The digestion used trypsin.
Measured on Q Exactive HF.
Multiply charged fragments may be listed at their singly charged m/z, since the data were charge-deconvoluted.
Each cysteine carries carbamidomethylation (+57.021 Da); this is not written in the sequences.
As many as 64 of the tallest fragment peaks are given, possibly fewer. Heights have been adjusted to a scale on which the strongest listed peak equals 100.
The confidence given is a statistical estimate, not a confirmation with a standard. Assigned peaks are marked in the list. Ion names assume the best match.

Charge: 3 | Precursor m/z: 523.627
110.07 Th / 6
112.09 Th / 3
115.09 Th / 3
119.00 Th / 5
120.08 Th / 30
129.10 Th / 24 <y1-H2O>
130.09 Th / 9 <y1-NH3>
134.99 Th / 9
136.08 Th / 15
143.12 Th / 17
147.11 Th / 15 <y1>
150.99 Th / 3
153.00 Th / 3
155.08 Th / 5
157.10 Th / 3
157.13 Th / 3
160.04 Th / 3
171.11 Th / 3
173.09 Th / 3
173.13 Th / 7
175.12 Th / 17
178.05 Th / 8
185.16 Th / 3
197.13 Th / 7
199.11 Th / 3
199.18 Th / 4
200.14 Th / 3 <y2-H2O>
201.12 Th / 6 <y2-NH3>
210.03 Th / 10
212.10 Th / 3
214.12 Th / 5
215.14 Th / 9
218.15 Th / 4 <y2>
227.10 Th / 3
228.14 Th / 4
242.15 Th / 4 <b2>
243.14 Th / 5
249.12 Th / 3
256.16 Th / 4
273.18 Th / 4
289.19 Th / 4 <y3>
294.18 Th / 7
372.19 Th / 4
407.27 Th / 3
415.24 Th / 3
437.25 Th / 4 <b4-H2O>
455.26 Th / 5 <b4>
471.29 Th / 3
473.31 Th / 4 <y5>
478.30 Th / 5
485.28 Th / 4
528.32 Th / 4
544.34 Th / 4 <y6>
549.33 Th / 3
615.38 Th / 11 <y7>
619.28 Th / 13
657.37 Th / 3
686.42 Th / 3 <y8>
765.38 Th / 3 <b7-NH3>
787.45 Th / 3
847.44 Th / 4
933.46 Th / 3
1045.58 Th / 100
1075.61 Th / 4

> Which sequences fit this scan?
  QLVNPETTAAAALAAK, almost certain, 99%

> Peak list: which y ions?
y1, y2, y3, y5, y6, y7 and y8.

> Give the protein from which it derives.
Pre-rRNA-processing protein FHL1 (FHL1, P39521, Saccharomyces cerevisiae), residues 704 to 719.

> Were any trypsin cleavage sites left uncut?
Zero.